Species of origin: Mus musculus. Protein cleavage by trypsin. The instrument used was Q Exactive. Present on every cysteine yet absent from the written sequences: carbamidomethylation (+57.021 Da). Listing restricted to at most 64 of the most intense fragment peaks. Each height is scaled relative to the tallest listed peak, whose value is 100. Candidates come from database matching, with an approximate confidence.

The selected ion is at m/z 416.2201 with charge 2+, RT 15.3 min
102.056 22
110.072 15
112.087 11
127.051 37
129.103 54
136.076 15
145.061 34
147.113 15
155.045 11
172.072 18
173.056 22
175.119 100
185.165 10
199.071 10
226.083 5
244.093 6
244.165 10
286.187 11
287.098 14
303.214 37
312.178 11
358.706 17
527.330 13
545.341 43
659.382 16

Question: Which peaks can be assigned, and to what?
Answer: 102.056 [imm(E)], 112.087 [imm(R-NH3)], 145.061 [a2], 155.045 [b2-H2O], 172.072 [int(GN)], 173.056 [b2], 175.119 [y1], 226.083 [int(NE-H2O)], 244.093 [int(NE)], 286.187 [y2-NH3], 287.098 [b3], 303.214 [y2], 358.706 [y6 2+], 527.330 [y4-H2O], 545.341 [y4], 659.382 [y5]

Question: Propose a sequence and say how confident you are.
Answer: DGNEIKR
Chance of being right: 0.98

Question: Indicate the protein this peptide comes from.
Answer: Fibromodulin (Fmod, P50608), residues 351 to 357.